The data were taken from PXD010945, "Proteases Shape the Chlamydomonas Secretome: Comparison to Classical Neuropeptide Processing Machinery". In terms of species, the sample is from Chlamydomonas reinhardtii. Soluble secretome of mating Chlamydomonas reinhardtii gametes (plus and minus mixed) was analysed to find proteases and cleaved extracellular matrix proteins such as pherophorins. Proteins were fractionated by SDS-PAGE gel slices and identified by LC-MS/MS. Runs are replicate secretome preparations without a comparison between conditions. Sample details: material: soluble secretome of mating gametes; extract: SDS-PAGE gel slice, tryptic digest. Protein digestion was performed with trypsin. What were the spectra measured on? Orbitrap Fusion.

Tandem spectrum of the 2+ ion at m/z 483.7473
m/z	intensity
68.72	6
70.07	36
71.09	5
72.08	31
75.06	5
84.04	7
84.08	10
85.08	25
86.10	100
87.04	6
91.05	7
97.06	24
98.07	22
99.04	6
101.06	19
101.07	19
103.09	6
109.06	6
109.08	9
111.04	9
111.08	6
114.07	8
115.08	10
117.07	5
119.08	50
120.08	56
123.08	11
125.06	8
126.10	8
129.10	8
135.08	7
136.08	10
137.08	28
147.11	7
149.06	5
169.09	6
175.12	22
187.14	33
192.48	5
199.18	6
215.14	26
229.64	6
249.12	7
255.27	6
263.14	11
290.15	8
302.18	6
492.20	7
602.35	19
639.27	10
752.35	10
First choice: TLIFSDDR [firm]
Monoisotopic mass: 965.4818 Da
Explained intensity: 35%
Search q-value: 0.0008
Protein: Mg-protoporphyrin IX chelatase (CHLRE_05g242000v5, A8I531)
Residues: 490-497
Order not shown by the fragments: T1-L2, S5-D6
Explained peaks: 86.10 = imm L/I, 120.08 = imm F, 175.12 = y1, 187.14 = a2, 215.14 = b2, 290.15 = y2, 492.20 = y4, 639.27 = y5, 752.35 = y6